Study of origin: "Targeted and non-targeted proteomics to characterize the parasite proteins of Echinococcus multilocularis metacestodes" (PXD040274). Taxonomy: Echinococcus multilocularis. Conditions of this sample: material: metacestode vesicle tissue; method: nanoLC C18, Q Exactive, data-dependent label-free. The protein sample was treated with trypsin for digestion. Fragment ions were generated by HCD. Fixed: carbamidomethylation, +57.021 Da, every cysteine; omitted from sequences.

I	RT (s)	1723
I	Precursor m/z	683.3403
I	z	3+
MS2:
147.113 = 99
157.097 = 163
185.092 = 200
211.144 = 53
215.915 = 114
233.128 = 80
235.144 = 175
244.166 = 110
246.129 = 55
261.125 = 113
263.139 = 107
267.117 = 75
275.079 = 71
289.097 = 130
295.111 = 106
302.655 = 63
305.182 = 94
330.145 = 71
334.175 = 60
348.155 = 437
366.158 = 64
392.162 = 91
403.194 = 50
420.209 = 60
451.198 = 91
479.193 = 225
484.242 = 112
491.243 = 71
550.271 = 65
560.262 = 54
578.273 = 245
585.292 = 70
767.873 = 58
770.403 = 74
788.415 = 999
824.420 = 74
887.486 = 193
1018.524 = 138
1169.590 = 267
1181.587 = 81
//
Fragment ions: y1 at 147.113 | b2 at 263.139 | b3 at 334.175 | a2 at 235.144
Shortlist: {"VYAVEASNMAEHCQVLVK": "60%"}